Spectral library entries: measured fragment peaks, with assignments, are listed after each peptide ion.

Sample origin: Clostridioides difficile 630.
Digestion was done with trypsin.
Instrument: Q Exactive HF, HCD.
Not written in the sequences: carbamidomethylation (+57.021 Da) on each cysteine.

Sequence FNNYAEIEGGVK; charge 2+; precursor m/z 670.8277
102.055 2 E immonium
103.055 2
110.072 2
120.081 100 F immonium
129.103 14 y1-H2O
130.087 7 y1-NH3
136.076 20 Y immonium
147.113 13 y1
156.077 3
171.113 2
175.087 2
175.119 2
185.056 2
193.097 2
210.355 6
210.379 3
212.067 2
217.098 19
229.093 6 internal NN
229.117 2
233.165 2
234.123 5 a2
244.166 6
245.093 15 b2-NH3
246.156 2
246.182 2 y2
250.119 10 internal NY-CO
256.092 2
262.118 37 b2
278.115 5 internal NY
303.203 5 y3
305.995 2
310.176 1
327.167 2
359.135 7 b3-NH3
360.224 22 y4
364.153 2 internal YAE
376.162 13 b3
418.172 1
468.206 2
471.259 3 y5-H2O
477.175 12
478.188 5
489.268 19 y5
503.193 2
511.232 2
553.293 2
576.211 2
602.352 19 y6
653.285 2
713.383 7 y7-H2O
731.396 25 y7
766.411 2
802.430 51 y8
812.413 2
848.387 2
901.443 2
965.499 17 y9
1062.507 5 y10-NH3
1063.496 1
1079.559 18
1080.535 7
1176.553 2
1204.546 5
Assignment confidence: almost certain, 99%

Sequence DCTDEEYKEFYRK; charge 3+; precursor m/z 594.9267
102.055 8 E immonium
115.051 9
116.017 6
120.081 7 F immonium
129.103 64 y1-H2O
130.087 7 y1-NH3
133.061 100
136.076 24 Y immonium
143.118 19
147.113 15 y1
159.076 19
171.077 9
185.056 7
210.870 9
217.083 20 internal TD
240.098 4
242.012 8
245.077 10 internal DE
248.070 10 a2
259.039 10
259.092 9 internal EE
276.065 28 b2
278.154 40
286.104 14
287.008 8
290.187 46
292.165 9 internal YK
303.213 8 y2
318.182 39
346.125 10 internal TDE
355.071 13
356.069 7
357.069 22
374.121 13 internal DEE
425.223 25
435.745 8 y6^2
449.223 8
466.280 13 y3
475.168 10 internal TDEE
485.251 10
517.278 15 y7^2
572.795 9 y8-H2O^2
573.283 10 y8-NH3^2
581.797 10 y8^2
582.279 8
613.347 33 y4
614.294 11
637.320 17 y9-H2O^2
639.786 8
646.318 22 y9^2
681.302 8
690.314 15
695.324 7 y10-NH3^2
703.836 28 y10^2
724.380 8 y5-H2O
742.390 65 y5
745.353 8 y11-H2O^2
745.846 9 y11-NH3^2
754.358 48 y11^2
754.860 49 y11^2+i
870.489 30 y6
905.454 7
1033.550 25 y7
1162.586 8 y8
Assignment confidence: almost certain, 99%